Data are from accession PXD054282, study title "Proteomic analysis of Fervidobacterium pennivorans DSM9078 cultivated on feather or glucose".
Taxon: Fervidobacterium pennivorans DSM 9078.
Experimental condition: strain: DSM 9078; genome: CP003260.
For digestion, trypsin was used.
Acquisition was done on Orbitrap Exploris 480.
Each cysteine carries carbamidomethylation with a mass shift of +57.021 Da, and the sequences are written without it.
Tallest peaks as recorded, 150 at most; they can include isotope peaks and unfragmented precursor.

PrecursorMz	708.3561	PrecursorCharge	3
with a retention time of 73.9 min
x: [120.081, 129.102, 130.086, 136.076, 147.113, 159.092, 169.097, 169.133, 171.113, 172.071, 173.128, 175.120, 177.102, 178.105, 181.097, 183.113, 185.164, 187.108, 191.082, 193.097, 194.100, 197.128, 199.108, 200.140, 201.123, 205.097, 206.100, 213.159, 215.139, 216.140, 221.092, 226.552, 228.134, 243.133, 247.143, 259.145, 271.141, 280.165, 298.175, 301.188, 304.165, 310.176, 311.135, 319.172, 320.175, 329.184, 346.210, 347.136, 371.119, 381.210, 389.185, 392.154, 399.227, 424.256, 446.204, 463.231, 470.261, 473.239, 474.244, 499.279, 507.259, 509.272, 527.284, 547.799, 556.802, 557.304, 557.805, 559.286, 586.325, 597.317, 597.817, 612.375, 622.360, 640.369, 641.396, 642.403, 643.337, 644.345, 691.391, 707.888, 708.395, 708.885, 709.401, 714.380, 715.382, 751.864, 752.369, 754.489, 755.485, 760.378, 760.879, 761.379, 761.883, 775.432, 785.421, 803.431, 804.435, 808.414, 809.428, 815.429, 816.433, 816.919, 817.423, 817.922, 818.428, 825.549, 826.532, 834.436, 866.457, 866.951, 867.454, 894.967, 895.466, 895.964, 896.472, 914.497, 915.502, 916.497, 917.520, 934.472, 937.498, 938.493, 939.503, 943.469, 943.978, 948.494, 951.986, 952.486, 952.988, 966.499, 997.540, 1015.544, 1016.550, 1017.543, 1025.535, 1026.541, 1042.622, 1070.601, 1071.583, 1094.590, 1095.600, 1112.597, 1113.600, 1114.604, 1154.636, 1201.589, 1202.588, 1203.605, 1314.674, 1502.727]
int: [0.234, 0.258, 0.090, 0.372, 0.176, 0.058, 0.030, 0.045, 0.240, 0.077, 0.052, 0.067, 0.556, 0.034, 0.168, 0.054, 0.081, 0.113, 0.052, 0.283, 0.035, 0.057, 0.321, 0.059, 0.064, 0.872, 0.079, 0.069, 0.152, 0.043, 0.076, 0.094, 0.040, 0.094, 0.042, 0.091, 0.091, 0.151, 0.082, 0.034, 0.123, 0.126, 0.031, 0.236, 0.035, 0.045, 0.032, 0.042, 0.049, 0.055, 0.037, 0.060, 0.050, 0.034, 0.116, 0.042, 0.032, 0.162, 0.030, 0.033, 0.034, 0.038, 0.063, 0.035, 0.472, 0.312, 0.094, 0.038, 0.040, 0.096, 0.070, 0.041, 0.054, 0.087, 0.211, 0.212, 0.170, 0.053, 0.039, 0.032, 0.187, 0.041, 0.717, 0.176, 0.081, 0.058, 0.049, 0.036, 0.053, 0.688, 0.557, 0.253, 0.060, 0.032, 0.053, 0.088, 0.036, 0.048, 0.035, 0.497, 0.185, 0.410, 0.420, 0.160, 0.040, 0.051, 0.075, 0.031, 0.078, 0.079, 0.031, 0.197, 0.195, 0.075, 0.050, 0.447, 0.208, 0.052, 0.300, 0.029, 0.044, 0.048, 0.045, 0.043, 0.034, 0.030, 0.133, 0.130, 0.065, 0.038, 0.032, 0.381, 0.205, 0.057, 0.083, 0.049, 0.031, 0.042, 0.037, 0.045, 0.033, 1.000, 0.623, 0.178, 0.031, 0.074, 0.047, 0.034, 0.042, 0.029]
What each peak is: y1 175.120, y3 319.172, y10^2+ 597.317, y13^2+ 760.378, y14^2+ 816.919, y15^2+ 866.457, y16^2+ 894.967, y17^2+ 951.986, b2 221.092, b4 392.154, y13-NH3 1502.727, y13-NH3^2+ 751.864, y14-NH3^2+ 808.414, y17-NH3^2+ 943.469, a2 193.097, int NGV 271.141, int VIPN 424.256, imm F 120.081, imm Y 136.076, a2 13C 194.100, y3 13C 320.175, y10^2+ 13C 597.817, y13-NH3^2+ 13C 752.369, y13^2+ 13C 760.879, y13^2+ 13C2 761.379, y13^2+ 13C3 761.883, y14^2+ 13C 817.423, y14^2+ 13C2 817.922, y14^2+ 13C3 818.428, y15^2+ 13C 866.951, y15^2+ 13C2 867.454, y16^2+ 13C 895.466, y16^2+ 13C2 895.964, y16^2+ 13C3 896.472, y17-NH3^2+ 13C 943.978, y17^2+ 13C 952.486, y17^2+ 13C2 952.988
Suggested sequence: GYNGVIPNDTLRLEFDSGR
Match confidence: very likely, 90%
Other candidates: none found
Chemical formula: C92H143N27O31
Monoisotopic mass: 2122.0443 Da
Species: Fervidobacterium pennivorans
Probably co-isolated: GFVPTVTAGIYYK (2+, m/z 708.38): y1 147.113, b2 205.097, b3 304.165, y2 310.176, y3 473.239, y4 586.325, y6 714.380, y7 815.429, y8 914.497, y9 1015.544, y10 1112.597